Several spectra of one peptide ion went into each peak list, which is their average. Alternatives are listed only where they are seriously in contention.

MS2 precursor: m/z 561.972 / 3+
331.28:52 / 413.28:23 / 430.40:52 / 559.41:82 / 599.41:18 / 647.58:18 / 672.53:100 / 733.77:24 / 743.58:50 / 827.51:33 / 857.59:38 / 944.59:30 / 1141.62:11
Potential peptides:
* LSDRNPGSNALEVALK [90%]
Cleavages seen: 7 of 15
Fragment assignments:
331.28:52 (y3+) / 413.28:23 (y4-NH3+) / 430.40:52 (y4+) / 559.41:82 (y5+) / 599.41:18 (unknown) / 647.58:18 (unknown) / 672.53:100 (y6+) / 733.77:24 (y14-H2O++) / 743.58:50 (y7+) / 827.51:33 (b8+) / 857.59:38 (y8+) / 944.59:30 (y9+) / 1141.62:11 (unknown)

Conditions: The sample was obtained from Zea mays. Fragmentation: HCD. Expect fragment mass errors of up to 0.5 m/z.